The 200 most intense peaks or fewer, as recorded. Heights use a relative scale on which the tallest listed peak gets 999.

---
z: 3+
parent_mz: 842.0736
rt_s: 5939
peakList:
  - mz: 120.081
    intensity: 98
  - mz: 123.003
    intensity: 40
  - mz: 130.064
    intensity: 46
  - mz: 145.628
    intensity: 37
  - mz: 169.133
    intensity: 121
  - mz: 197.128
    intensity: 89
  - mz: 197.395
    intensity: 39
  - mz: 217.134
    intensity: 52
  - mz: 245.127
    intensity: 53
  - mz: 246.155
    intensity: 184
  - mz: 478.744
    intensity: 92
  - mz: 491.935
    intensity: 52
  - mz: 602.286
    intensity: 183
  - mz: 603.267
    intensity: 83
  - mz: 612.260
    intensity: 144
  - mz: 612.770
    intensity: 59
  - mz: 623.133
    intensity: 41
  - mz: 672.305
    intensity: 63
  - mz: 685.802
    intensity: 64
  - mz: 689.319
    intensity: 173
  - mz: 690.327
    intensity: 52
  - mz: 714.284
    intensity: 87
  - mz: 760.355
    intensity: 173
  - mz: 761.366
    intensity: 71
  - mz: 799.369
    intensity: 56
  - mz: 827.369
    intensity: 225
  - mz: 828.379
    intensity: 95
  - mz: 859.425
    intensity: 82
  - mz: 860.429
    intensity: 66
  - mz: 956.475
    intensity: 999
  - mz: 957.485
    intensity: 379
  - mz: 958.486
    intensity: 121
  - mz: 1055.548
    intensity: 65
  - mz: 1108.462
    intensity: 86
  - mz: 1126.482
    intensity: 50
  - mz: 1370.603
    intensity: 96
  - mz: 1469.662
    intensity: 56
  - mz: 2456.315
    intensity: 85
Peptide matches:
- FNEEH[Carbamidomethyl]IPDSPFVVPVASPSGDAR (prob. 0.30)
- [Carbamidomethyl]-FNEEHIPDSPFVVPVASPSGDAR (prob. 0.30)
- FNEE[Carbamidomethyl]HIPDSPFVVPVASPSGDAR (prob. 0.05)
- FNE[Carbamidomethyl]EHIPDSPFVVPVASPSGDAR (prob. 0.05)
- something else (prob. 0.30)
Labelled peaks for the first candidate:
  956.475 y10
  957.485 y10 13C
  827.369 b6
  246.155 y2
  602.286 y6
  760.355 y8
  689.319 y7
  612.260 b10^2+
  169.133 internal VP-CO
  958.486 y10 13C2
  120.081 imm(F)
  1370.603 b11
  828.379 b6 13C
  478.744 y10^2+
  197.128 internal VP
  714.284 b5
  1108.462 b9-H2O
  603.267 b10-H2O^2+
  859.425 y9
  860.429 y9 13C
  1055.548 y11
  685.802 b11^2+
  1469.662 b12
  799.369 a6
  245.127 internal PF
  217.134 internal PF-CO
  690.327 y7 13C
  1126.482 b9

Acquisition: Sample organism: Homo sapiens. The study compares the secreted proteome of human bone marrow mesenchymal stromal cells with that of leukocyte- and platelet-rich fibrin, an established growth-factor therapy, in the context of wound healing and regeneration. Conditioned media from three donors per group were analysed by label-free quantitative proteomics, with an additional pooled sample per group. Conditioned media (48 h supplement-free culture or L-PRF), 3 kDa ultrafiltration, BCA assay, 10 µg protein trypsin digested; 0.5 µg peptides on Ultimate 3000 nano-LC with Orbitrap Exploris 480, label-free quantitation. Proteolysis: trypsin. The technique used to fragment the peptides was HCD.